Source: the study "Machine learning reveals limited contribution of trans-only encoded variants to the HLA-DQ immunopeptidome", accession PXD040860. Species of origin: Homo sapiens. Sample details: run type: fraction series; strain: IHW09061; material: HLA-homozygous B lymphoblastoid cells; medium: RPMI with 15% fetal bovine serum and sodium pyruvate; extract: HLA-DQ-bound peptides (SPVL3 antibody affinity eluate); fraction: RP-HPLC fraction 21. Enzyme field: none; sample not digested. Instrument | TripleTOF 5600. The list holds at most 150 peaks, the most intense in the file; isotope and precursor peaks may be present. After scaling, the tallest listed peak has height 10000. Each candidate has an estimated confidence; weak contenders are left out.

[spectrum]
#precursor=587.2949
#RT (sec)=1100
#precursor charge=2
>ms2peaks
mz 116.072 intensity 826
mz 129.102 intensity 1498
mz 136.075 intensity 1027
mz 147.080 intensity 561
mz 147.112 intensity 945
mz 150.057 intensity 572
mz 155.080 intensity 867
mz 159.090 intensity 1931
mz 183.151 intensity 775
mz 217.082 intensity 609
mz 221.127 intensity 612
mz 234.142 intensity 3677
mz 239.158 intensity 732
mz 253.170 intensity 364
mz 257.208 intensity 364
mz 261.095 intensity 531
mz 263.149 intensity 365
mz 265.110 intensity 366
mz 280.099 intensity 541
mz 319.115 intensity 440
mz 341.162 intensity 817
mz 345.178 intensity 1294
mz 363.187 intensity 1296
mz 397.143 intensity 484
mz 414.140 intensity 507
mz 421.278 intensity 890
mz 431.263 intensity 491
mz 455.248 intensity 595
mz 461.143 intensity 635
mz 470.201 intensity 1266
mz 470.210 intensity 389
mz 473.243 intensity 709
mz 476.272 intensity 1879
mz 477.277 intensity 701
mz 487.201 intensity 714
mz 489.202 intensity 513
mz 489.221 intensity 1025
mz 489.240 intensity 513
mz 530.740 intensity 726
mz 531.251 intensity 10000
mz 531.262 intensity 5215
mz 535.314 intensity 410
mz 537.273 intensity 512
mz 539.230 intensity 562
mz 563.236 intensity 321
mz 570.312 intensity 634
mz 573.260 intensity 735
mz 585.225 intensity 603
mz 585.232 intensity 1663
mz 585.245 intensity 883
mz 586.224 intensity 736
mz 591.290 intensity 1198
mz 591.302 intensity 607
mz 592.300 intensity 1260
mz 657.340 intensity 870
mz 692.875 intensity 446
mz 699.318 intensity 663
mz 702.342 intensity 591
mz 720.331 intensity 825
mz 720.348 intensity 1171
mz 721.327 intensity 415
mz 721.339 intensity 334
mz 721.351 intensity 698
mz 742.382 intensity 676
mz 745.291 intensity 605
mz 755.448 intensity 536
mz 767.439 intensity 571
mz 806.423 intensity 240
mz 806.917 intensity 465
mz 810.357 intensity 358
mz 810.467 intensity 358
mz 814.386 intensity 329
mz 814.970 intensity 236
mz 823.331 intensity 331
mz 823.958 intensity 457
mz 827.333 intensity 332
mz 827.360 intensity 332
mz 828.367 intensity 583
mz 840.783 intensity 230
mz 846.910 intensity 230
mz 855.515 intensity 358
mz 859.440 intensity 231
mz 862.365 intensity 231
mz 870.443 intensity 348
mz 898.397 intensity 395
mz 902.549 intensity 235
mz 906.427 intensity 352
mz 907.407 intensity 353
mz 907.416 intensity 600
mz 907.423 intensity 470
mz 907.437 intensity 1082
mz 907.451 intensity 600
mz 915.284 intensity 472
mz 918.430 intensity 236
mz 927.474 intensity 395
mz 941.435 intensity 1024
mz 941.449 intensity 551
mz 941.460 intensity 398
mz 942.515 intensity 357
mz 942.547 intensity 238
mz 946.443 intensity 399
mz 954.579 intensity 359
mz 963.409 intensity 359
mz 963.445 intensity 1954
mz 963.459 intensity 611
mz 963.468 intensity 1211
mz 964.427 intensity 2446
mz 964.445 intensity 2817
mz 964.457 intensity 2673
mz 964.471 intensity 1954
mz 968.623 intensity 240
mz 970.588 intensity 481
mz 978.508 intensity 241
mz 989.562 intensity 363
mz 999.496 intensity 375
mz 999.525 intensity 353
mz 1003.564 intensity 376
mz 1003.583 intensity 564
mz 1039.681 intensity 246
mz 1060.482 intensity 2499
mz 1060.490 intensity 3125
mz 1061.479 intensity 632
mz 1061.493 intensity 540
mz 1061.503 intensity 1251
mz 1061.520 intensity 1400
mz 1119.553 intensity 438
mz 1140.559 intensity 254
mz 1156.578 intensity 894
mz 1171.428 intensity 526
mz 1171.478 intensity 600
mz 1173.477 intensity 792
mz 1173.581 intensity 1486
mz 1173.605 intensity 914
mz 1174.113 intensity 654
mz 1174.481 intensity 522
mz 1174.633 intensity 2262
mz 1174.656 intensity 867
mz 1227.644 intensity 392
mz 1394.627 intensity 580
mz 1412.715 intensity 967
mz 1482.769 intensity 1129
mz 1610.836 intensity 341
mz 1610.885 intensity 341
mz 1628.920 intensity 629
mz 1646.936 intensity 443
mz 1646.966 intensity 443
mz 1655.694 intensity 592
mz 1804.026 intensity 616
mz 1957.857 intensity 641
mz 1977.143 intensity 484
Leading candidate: LPGWEDIESK
Certainty: 99%
Mods: none | Molecular formula: C53H80N12O18 | Calculated mass: 1172.5714 Da | Intensity explained: 22% | Cleavages seen: 9 of 9 | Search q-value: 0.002 | Protein match: Thiamine transporter 1 (SLC19A2, O60779) | Residues: 247-256 | Taxon: Homo sapiens | Measured neutral mass: 1172.575 Da
Fragment assignments:
mz,ion
234.142,y2
1060.490,y9
963.445,y8
159.090,immonium W
476.272,y4
129.102,y1-H2O
1173.581,precursor
363.187,y3
345.178,y3-H2O
1061.503,y9 M+1
720.348,y6
147.112,y1
183.151,a2
530.740,y9++
477.277,y4 M+1
721.351,y6 M+1
1061.479,y9 M+1
591.302,y5
702.342,y6-H2O
1061.493,y9 M+1
906.427,y7
721.339,y6 M+1